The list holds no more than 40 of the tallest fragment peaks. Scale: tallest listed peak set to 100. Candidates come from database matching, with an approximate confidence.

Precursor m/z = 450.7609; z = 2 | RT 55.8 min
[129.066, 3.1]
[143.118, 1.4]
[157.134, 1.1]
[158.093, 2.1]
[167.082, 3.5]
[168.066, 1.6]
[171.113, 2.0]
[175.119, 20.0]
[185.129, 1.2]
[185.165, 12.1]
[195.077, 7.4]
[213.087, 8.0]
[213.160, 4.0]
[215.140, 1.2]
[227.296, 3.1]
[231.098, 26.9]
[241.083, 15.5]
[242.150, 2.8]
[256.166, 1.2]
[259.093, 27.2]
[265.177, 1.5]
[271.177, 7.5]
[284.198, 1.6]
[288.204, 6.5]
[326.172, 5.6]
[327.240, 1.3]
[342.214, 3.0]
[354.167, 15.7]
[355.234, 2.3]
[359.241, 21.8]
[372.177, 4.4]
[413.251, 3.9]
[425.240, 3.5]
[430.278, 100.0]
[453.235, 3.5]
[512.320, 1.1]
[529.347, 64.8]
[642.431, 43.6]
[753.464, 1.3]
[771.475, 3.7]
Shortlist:
1. EELVAAIR (99%)
Mods: none
Monoisotopic mass: 899.5076 Da
Share of listed intensity explained: 91%
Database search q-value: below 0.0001
Neutral mass: 899.507 Da
Annotated peaks: y4 at 430.278; y5 at 529.347; y6 at 642.431; b2 at 259.093; a2 at 231.098; y3 at 359.241; y1 at 175.119; b3-H2O at 354.167; b2-H2O at 241.083; internal LV-CO at 185.165; y2-NH3 at 271.177; y2 at 288.204; b3 at 372.177; internal LV at 213.160; y4-NH3 at 413.251; y7 at 771.475; b4-H2O at 453.235; y3-NH3 at 342.214; internal VAA at 242.150; internal LVAA at 355.234; y1-NH3 at 158.093; internal VA at 171.113; internal LVA at 284.198; y5²⁺ at 265.177; internal VA-CO at 143.118; y7-H2O at 753.464; internal AI at 185.129; internal AAI at 256.166; internal AI-CO at 157.134; y5-NH3 at 512.320

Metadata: The biological material was derived from Arabidopsis thaliana. Conditions of this sample: strain: Col-0; material: seedlings, 7-day-old; extract: streptavidin pull-down of biotinylated proteins, on-bead trypsin digest. The protease here was trypsin. Tandem mass spectra were obtained on Orbitrap Exploris 480 by means of HCD fragmentation.